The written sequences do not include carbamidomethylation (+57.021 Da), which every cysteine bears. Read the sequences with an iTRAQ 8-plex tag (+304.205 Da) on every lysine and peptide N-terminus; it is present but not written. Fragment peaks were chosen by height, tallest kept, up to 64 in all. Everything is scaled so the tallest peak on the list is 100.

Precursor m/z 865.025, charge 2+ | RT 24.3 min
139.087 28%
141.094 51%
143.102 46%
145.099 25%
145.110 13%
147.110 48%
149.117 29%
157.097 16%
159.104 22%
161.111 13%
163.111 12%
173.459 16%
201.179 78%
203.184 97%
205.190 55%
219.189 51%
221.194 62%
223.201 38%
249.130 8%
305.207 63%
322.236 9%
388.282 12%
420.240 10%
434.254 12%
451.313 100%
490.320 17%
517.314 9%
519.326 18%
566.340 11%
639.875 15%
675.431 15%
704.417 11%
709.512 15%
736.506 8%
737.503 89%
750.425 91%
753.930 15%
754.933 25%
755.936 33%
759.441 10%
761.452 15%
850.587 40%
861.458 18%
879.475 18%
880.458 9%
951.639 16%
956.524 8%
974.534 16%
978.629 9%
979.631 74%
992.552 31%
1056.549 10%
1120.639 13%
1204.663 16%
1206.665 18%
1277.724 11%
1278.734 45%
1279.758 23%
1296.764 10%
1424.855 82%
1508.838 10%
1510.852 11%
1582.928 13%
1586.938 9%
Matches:
1. KLEPSDK - 95%
Modified residues: only the fixed ones
Matched intensity: 35%
Bonds covered: 5 of 6
Residues the ladder does not order: P4-S5
Fragment annotation:
y1: 451.313
y2: 566.340
y4: 750.425
y5: 879.475
y6: 992.552
b1: 737.503
b2: 850.587
b3: 979.631
b6: 1278.734
b6^2+: 639.875
y5-H2O: 861.458
y6-H2O: 974.534
a1: 709.512
a3: 951.639
whole tag: 305.207

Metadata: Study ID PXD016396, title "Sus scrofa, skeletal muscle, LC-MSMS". Taxon: Sus scrofa domesticus. Experimental condition: run type: fraction series; strain: Duroc x Landrace x Large White crossbred; material: longissimus dorsi skeletal muscle; multiplexed diets: control (1.31% lysine), lysine deficiency (0.83% lysine), lysine rescue, pooled reference; fraction: 8. Peptides were produced with trypsin as the protease. Mass spectrometer Orbitrap Fusion, fragmentation HCD.